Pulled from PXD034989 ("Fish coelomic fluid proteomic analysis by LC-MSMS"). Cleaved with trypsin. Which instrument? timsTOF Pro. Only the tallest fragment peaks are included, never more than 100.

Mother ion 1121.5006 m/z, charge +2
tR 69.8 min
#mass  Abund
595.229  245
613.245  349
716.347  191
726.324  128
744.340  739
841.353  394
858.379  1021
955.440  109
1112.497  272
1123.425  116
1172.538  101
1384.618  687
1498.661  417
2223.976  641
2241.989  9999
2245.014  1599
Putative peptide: EGEESVLNPDTQC[Carbamidomethyl]GEGFFVK (low, 60%); alternatively another sequence or form (low, 40%)
Ions assigned: y10 = 1172.538; y12 = 1384.618; y13 = 1498.661; b7 = 744.340; b8 = 858.379; b9 = 955.440; b6-H2O = 613.245; b7-H2O = 726.324; b8-NH3 = 841.353; a7 = 716.347; precursor-H2O(2+) = 1112.497; precursor = 2241.989